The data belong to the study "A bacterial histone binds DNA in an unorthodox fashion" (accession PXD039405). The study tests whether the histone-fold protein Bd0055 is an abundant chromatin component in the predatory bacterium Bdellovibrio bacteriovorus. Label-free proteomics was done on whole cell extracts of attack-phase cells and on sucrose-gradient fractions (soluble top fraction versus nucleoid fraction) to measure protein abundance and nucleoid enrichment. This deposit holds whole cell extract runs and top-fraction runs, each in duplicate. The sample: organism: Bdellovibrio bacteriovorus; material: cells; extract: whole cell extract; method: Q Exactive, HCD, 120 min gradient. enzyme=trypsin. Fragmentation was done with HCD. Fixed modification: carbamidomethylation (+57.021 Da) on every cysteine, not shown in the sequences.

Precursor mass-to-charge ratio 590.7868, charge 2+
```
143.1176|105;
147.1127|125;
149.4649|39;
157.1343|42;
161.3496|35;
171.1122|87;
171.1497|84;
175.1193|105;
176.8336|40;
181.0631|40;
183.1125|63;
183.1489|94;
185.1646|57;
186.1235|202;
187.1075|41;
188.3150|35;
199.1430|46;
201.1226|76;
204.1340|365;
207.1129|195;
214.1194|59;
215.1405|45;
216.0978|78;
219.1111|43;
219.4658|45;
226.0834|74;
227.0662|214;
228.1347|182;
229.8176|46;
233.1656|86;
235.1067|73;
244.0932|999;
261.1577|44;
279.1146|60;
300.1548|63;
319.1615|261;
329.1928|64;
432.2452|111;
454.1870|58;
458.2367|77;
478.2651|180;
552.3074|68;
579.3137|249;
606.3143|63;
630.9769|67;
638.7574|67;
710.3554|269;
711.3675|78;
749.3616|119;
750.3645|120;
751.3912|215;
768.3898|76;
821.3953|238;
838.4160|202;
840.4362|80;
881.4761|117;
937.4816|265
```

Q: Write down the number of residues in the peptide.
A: 10 residues.

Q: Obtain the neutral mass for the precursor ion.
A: In daltons, 1179.559, from (m/z − 1.00728) × 2.

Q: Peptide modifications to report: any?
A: No, none to report.

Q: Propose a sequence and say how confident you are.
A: {"DQVQMFLDGK": "very strong"}

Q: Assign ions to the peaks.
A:
y1: 147.1127
y2-H2O: 186.1235
y2-NH3: 187.1075
y2: 204.1340
a2: 216.0978
b2-H2O: 226.0834
b2-NH3: 227.0662
int(QV): 228.1347
int(FL-CO): 233.1656
b2: 244.0932
int(FL): 261.1577
int(MF): 279.1146
y3: 319.1615
y4: 432.2452
y5: 579.3137
y6: 710.3554
y7: 838.4160
y8: 937.4816

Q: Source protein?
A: Penicillin G acylase (Bd2313, Q6MKS0, Bdellovibrio bacteriovorus), residues 710 to 719.

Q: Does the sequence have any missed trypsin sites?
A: None were missed.